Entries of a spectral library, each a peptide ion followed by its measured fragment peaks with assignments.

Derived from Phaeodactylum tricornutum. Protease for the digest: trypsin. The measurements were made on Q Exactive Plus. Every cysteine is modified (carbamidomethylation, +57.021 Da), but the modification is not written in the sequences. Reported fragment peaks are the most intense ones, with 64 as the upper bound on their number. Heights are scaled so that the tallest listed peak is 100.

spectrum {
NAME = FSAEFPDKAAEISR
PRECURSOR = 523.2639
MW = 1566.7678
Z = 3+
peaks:
120.080:100 = imm. F
129.102:9
131.081:5 = int(SA-CO)
136.075:2
141.065:2 = int(SA-H2O)
143.117:3
159.076:11 = int(SA)
159.091:2
162.090:8
171.112:2
173.091:4 = int(AE-CO)
175.118:6 = y1
185.091:2 = int(PD-CO)
187.107:2
199.180:13
200.138:2 = int(KA)
201.086:9 = int(AE)
204.079:4
207.112:17 = a2
213.086:4 = int(PD)
217.096:8 = b2-H2O
226.117:2
227.174:3
231.112:2
232.074:5
235.106:5 = b2
244.128:2 = y4-NH3 2+
245.125:2 = y2-NH3
249.122:4
262.150:3 = y2
288.115:9 = int(SAE)
315.164:2 = y6-NH3 2+
323.170:2
331.142:3
332.190:3
341.180:5 = int(PDK)
342.201:2
360.153:1 = int(FPD)
375.234:5 = y3
387.725:4 = y7 2+
412.217:2 = int(PDKA)
445.233:2
484.758:2 = y9-H2O 2+
493.764:19 = y9 2+
504.276:4 = y4
558.294:2
567.298:12 = y10 2+
575.312:12 = y5
603.344:3
604.345:3
643.385:4
646.349:17 = y6
667.339:3 = y12 2+
703.415:2
710.854:5 = y13 2+
714.423:5
774.444:10 = y7
813.491:4
817.435:3
818.441:9
828.418:2
889.469:8 = y8
986.521:25 = y9
1133.592:3 = y10
}
Certainty: secure, 99%

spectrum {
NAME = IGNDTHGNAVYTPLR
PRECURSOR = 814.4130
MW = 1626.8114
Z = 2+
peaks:
129.102:14
136.075:6 = imm. Y
147.112:6
171.112:11 = b2
175.118:39 = y1
195.088:7 = int(HG)
219.114:5
230.076:5 = int(ND)
239.114:9 = int(TH)
242.112:6
247.109:5
274.185:5
283.139:4
285.154:7 = b3
287.097:6 = int(GND)
294.146:5
313.150:4
353.107:4
368.228:17 = y3-NH3
370.135:4
371.118:4
385.255:33 = y3
400.180:8 = b4
483.214:4 = b5-H2O
486.301:24 = y4
525.201:4
564.300:35 = y10 2+
588.298:4
592.281:4
593.272:5
610.293:15 = a6
614.822:12 = y11 2+
620.278:9 = b6-H2O
638.288:17 = b6
649.365:32 = y5
695.308:6 = b7
699.376:18
720.840:4 = y13-NH3 2+
729.363:7 = y13 2+
748.432:21 = y6
749.345:4
749.447:4
757.869:19 = y14 2+
761.868:6
762.360:5
783.892:3
796.411:8
796.899:5
797.401:12
805.403:11 = parent-H2O 2+
805.902:24 = parent-NH3 2+
809.352:10 = b8
819.467:23 = y7
880.397:10 = b9
933.514:22 = y8
946.503:4
973.517:3 = y9-NH3
979.457:11 = b10
990.532:100 = y9
1127.594:44 = y10
1142.527:6 = b11
1225.558:7 = b12-H2O
1228.649:9 = y11
1229.634:6
}
Certainty: secure, 99%

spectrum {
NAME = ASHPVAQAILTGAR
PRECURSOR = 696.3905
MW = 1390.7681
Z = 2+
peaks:
99.476:4
101.071:10 = imm. Q
102.055:4
110.071:62 = imm. H
112.087:2 = imm. R-NH3
113.071:2
120.081:10
129.102:23
130.086:5
136.075:26
138.066:5
143.118:2
147.113:9
157.097:2
158.092:7 = y1-NH3
159.077:2 = b2
166.061:4
169.133:13 = int(PV-CO)
173.093:2
173.128:2
175.119:18 = y1
197.128:8 = int(PV)
199.071:2
201.123:5
204.134:2
212.102:5
216.098:2
218.149:2
225.098:5 = int(SH)
226.118:2
234.135:7
235.119:8 = int(HP)
244.165:2
248.113:8
260.114:24
266.125:2
268.164:3 = int(PVA)
269.123:6
272.170:2
278.124:30 = b3-H2O
285.155:2
296.134:34 = b3
303.177:2 = y3
316.178:2
366.130:2
384.150:2
404.228:2 = y4
432.184:2
450.241:2
467.259:2 = int(PVAQA)
492.253:2 = b5
517.309:4 = y5
548.824:8 = y11 2+
608.350:14 = y12-H2O 2+
617.350:4 = y12 2+
630.393:2 = y6
701.426:10 = y7
762.384:2 = b8
829.490:11 = y8
900.522:26 = y9
909.424:6
999.590:10 = y10
1079.611:4 = y11-NH3
1096.646:100 = y11
}
Certainty: secure, 99%

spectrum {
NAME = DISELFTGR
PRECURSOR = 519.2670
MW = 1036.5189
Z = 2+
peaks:
72.081:22
73.047:3
74.060:2 = imm. T
84.045:3 = imm. E-H2O
84.081:8
86.097:56 = imm. L/I
88.039:3 = a1
91.057:3
101.071:3
102.055:4 = imm. E
110.071:4
112.086:1 = imm. R-NH3
113.071:1
120.080:17 = imm. F
129.102:11
130.085:3
136.075:6
141.101:6
143.117:16
147.112:4
149.044:7
156.101:5
157.132:2
158.091:3 = y1-NH3
159.090:1
167.054:13
169.132:3
171.074:1
173.090:1
175.118:10 = y1
183.111:5
187.143:1
189.087:6 = int(SE-CO)
197.127:4
199.070:1 = int(SE-H2O)
199.179:1
201.122:100 = a2
217.080:10 = int(SE)
223.063:1
227.174:1
229.117:16 = b2
232.139:3 = y2
233.163:1
239.093:3
243.132:3 = int(EL)
281.050:5
298.137:4 = b3-H2O
299.060:40
316.158:4 = y3-NH3
330.164:5 = int(ISE)
333.187:7 = y3
344.975:10
359.025:5
415.035:6
427.179:3 = b4-H2O
480.253:19 = y4
593.337:20 = y5
672.424:3
696.328:2
722.380:7 = y6
791.395:1 = y7-H2O
809.409:38 = y7
819.376:1
868.531:3
}
Certainty: secure, 99%

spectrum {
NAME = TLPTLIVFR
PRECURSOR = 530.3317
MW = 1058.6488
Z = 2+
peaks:
74.061:5 = a1
84.045:8
84.081:7
86.097:81 = imm. L/I
87.056:3
88.040:1
99.476:3
101.071:11
102.055:5
110.071:7
112.087:1 = imm. R-NH3
115.087:1
116.071:3
120.081:20 = imm. F
129.066:1
129.102:9
130.086:4
136.076:8
142.122:1
143.118:7
147.112:5
157.133:2
158.092:1 = y1-NH3
159.077:1
159.091:4
169.133:1
171.112:22 = int(PT-CO)
173.127:2
175.118:24 = y1
181.097:14 = int(PT-H2O)
183.113:1
183.148:3
185.128:1
185.164:4 = int(IV-CO)
187.144:100 = a2
197.129:3 = b2-H2O
199.107:22 = int(PT)
199.180:2 = int(LI-CO)
201.122:3
213.160:2 = int(IV)
215.138:15 = b2
227.175:1 = int(LI)
229.117:1
234.123:1
242.150:1
294.180:11 = b3-H2O
305.160:5 = y2-NH3
312.191:9 = b3
322.187:5 = y2
397.282:4
404.229:2 = y3-NH3
421.254:17 = y3
423.264:22 = y7 2+
425.275:5 = int(LPTL)
524.342:2 = int(PTLIV)
534.338:23 = y4
647.315:1
647.422:44 = y5
695.354:1
730.454:3 = y6-H2O
748.468:41 = y6
758.456:7
827.504:2 = y7-H2O
845.520:58 = y7
}
Certainty: secure, 99%

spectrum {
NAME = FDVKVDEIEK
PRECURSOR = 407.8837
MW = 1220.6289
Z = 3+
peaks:
86.097:12 = imm. L/I
102.055:5 = imm. E
103.054:3
110.071:4
120.081:100 = imm. F
129.102:44 = y1-H2O
130.086:9 = y1-NH3
143.117:3
147.112:18 = y1
168.113:2
169.096:3
173.128:1
175.118:3
183.148:2
186.123:1
187.107:12 = int(DV-CO)
191.117:1
201.123:1
215.102:2 = int(DV)
215.137:1 = int(EI-CO)
217.096:4
228.170:2 = int(VK)
235.107:4 = a2
240.133:2
243.132:1 = int(EI)
245.076:2 = int(DE)
258.144:5 = y2-H2O
263.101:3 = b2
276.153:5 = y2
288.202:2
294.180:3
343.196:1 = int(DVK)
344.143:4 = int(VDE)
351.201:2
358.159:2 = int(DEI)
389.237:2 = y3
398.754:3
401.285:3
422.226:3 = y7-NH3 2+
430.738:6 = y7 2+
442.264:2 = int(DVKV)
457.229:1 = int(VDEI)
472.238:2 = int(KVDE)
480.271:2 = y8 2+
500.272:1 = y4-H2O
514.369:1
518.281:3 = y4
537.784:1 = y9 2+
585.322:1
601.400:4
633.306:5 = y5
714.362:1 = y6-H2O
732.373:11 = y6
860.468:5 = y7
}
Certainty: secure, 99%